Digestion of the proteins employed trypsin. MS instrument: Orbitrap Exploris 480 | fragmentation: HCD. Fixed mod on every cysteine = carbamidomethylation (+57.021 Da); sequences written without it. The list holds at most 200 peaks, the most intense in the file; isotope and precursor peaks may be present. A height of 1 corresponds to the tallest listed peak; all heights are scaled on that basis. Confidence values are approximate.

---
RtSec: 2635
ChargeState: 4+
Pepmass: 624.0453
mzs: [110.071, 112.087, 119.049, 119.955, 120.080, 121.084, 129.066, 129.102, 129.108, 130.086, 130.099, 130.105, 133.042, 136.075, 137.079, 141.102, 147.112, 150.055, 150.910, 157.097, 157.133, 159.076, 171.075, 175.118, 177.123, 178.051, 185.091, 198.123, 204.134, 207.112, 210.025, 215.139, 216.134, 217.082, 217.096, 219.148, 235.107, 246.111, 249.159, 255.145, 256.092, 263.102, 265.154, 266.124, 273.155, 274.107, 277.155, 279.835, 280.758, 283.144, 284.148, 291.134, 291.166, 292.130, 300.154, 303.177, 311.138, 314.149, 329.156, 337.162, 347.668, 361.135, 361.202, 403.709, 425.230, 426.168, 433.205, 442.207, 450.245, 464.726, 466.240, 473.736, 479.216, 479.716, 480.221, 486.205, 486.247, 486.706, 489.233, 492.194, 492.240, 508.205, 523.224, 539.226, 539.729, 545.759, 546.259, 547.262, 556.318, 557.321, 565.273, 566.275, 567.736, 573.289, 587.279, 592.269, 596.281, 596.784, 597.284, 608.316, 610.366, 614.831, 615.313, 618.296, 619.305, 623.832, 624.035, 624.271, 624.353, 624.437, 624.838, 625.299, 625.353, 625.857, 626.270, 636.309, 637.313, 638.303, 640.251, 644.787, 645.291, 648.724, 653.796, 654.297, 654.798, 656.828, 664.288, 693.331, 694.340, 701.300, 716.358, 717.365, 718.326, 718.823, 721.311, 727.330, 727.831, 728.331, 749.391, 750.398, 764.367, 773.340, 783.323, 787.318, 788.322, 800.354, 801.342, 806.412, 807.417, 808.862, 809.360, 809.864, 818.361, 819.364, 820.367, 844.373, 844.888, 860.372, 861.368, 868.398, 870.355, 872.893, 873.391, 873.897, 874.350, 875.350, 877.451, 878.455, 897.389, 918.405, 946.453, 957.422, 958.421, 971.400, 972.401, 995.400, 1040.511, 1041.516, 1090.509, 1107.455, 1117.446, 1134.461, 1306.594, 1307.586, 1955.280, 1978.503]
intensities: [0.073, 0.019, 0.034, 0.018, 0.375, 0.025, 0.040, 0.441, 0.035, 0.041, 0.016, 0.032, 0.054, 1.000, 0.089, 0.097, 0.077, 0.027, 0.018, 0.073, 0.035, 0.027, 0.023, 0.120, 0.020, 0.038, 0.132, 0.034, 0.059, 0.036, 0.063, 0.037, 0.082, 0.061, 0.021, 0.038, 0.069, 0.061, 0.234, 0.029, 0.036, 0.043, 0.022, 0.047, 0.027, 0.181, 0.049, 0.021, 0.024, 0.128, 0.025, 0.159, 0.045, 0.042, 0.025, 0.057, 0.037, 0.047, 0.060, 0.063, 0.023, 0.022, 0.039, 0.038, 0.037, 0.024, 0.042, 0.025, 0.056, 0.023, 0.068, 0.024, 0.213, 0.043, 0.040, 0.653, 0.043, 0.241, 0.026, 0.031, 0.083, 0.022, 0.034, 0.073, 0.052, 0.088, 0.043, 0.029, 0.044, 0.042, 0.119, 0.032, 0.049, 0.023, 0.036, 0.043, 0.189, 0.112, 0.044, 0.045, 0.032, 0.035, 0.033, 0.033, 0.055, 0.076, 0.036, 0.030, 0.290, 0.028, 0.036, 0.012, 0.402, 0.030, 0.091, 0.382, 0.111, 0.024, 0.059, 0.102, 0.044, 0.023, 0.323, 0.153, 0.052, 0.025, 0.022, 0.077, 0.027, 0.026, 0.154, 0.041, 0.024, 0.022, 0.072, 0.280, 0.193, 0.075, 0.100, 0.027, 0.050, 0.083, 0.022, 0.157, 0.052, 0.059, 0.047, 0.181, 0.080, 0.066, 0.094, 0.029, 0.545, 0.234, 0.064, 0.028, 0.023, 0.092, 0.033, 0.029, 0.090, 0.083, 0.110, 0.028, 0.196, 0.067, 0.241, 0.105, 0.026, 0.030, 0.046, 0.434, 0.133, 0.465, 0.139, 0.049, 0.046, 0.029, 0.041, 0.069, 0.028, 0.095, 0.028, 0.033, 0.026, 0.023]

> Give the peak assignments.
147.112 -> y(1) +K, 204.134 -> y(2) +G, 291.166 -> y(3) +S, 492.240 -> y(5) +SN, 664.288 -> y(7) +GD, 721.311 -> y(8) +G, 818.361 -> y(9) +P, 946.453 -> y(10) +K, 473.736 -> y(10)++, 1090.509 -> y(12) +GS, 545.759 -> y(12)++, 596.281 -> y(13)++ +T, 1306.594 -> y(14) +D, 653.796 -> y(14)++, 727.330 -> y(15)++ +F, 808.862 -> y(16)++ +Y, 844.373 -> y(17)++ +A, 872.893 -> y(18)++ +G, 129.066 -> b(2) +AG, 266.124 -> b(3) +H, 337.162 -> b(4) +A, 450.245 -> b(5) +I, 565.273 -> b(6) +D, 636.309 -> b(7) +A, 749.391 -> b(8) +I, 806.412 -> b(9) +G, 403.709 -> b(9)++, 877.451 -> b(10) +A, 1040.511 -> b(11) +Y, 129.102 -> y(1)-H2O, 130.086 -> y(1)-NH3, 273.155 -> y(3)-H2O, 800.354 -> y(9)-H2O, 801.342 -> y(9)-NH3, 464.726 -> y(10)-H2O++, 587.279 -> y(13)-H2O++, 644.787 -> y(14)-H2O++, 718.326 -> y(15)-H2O++, 618.296 -> b(7)-H2O, 693.331 -> b(14)-H2O++, 608.316 -> a(7), 159.076 -> int. TG, 198.123 -> int. SK-H2O, 207.112 -> int. AY-CO, 216.134 -> int. SK, 217.082 -> int. DT, 235.107 -> int. AY, 263.102 -> int. FD, 283.144 -> int. YF-CO, 292.130 -> int. GAY, 300.154 -> int. AID, 311.138 -> int. YF, 361.135 -> int. DTGS, 426.168 -> int. YFD, 110.071 -> H immonium, 120.080 -> F immonium, 136.075 -> Y immonium, 121.084 -> F immonium M+1, 137.079 -> Y immonium M+1, 284.148 -> int. YF-CO M+1, 546.259 -> y(12)++ M+1, 566.275 -> b(6) M+1, 596.784 -> y(13)++ M+1, 597.284 -> y(13)++ M+2, 637.313 -> b(7) M+1, 645.291 -> y(14)-H2O++ M+1, 654.297 -> y(14)++ M+1, 654.798 -> y(14)++ M+2, 718.823 -> y(15)-H2O++ M+1, 727.831 -> y(15)++ M+1, 728.331 -> y(15)++ M+2, 750.398 -> b(8) M+1, 807.417 -> b(9) M+1, 809.360 -> y(16)++ M+1, 809.864 -> y(16)++ M+2, 819.364 -> y(9) M+1, 820.367 -> y(9) M+2, 873.391 -> y(18)++ M+1, 873.897 -> y(18)++ M+2, 878.455 -> b(10) M+1, 1041.516 -> b(11) M+1

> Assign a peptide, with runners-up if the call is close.
AGHAIDAIGAYFDTGSKPGGDSNSGK, 0.99

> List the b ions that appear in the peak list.
b2, b3, b4, b5, b6, b7, b8, b9, b10 and b11.

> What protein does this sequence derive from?
(rape) hypothetical protein (DARMORV10_C06P13640.1, A0A816Q6K0, Brassica napus), residues 737 to 762; the same sequence is also encoded elsewhere (other genes: 4).